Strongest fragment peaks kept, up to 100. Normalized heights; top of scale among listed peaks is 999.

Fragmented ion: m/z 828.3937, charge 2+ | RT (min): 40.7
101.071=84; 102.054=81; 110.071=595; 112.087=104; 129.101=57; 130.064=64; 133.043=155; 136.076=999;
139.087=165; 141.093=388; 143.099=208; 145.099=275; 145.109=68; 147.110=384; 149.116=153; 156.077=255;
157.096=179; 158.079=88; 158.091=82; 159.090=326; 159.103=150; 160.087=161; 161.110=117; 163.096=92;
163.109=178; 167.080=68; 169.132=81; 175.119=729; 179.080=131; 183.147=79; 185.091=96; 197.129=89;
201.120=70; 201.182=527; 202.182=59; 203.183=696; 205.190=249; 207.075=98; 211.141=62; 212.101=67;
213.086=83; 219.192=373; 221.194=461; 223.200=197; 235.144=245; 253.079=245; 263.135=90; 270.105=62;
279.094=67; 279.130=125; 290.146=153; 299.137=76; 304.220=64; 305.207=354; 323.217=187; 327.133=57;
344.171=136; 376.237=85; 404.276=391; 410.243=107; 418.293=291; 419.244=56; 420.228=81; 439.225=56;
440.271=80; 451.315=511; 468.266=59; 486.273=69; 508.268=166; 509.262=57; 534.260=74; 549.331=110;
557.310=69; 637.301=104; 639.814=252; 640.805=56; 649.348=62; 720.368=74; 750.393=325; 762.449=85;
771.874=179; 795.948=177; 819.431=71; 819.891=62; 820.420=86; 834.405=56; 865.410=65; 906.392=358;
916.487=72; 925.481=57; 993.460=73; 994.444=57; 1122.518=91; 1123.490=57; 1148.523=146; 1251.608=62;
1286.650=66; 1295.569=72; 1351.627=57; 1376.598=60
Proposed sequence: VYDREQDIEFWR
Posterior probability: 99%
Mods: none
Chemical formula: C75H106N20O23
Calculated monoisotopic mass: 1654.7740 Da
Precursor mass error: -0.7 ppm
Intensity explained: 28%
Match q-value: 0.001
Observed mass: 1654.773 Da
Residues the ladder does not order: V1-Y2
Labelled peaks: [(101.071, "Imm-Q"), (102.054, "Imm-E"), (112.087, "Imm-R-NH3"), (136.076, "Imm-Y"), (158.091, "y1-NH3"), (159.090, "Imm-W"), (175.119, "y1"), (235.144, "a2"), (263.135, "b2"), (344.171, "y2-NH3"), (508.268, "y3"), (534.260, "b4"), (637.301, "y4"), (639.814, "y9++"), (750.393, "y5"), (819.891, "precursor-NH3++"), (865.410, "y6"), (906.392, "b7"), (993.460, "y7"), (1122.518, "y8"), (1148.523, "b9"), (1295.569, "b10"), (1376.598, "y10-NH3")]

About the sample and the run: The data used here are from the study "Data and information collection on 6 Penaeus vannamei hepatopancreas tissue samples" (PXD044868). Species of origin: Penaeus vannamei. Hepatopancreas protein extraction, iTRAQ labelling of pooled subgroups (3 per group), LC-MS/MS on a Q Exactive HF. Experimental condition: material: hepatopancreas; treatment: white spot syndrome virus infection; time: 12 h post infection. Digestion: trypsin. The data come from Q Exactive HF.